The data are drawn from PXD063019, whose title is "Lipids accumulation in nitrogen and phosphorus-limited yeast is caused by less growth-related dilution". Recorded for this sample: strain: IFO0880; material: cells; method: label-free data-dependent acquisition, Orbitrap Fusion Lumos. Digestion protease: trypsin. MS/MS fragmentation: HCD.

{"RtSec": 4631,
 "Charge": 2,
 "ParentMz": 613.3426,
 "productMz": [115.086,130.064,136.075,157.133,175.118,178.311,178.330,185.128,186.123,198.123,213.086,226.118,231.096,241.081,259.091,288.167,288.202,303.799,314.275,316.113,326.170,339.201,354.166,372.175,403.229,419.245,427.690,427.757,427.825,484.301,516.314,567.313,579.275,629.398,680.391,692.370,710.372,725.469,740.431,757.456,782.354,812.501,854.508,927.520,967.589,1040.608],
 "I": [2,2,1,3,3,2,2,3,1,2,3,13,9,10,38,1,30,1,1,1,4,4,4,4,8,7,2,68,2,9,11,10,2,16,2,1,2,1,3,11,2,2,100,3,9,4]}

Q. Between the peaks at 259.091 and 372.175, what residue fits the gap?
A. Observed 113.084, residue mass 113.084, matched to leucine or isoleucine (L/I).

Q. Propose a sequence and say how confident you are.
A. EELPQLLDLR
Match confidence: secure, 98%

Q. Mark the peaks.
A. y(7) 854.508; y(7)++ 427.757; b(2) 259.091; y(2) 288.202; y(5) 629.398; int(PQ) 226.118; y(4) 516.314; y(6) 757.456; b(2)-H2O 241.081; int(PQLLD) 567.313; y(8) 967.589; a(2) 231.096; y(8)++ 484.301; y(3) 403.229; y(7)-NH3++ 419.245; b(3)-H2O 354.166; int(LPQ) 339.201; b(3) 372.175; y(1) 175.118; y(6)-NH3 740.431; b(5)-H2O 579.275; int(PQ-CO) 198.123; b(6) 710.372
Likely also present: AILDSLPVQLR, 2+, precursor 612.87. Ions: b(2) 185.128; y(6) 725.469; y(7) 812.501; y(8) 927.520; y(9) 1040.608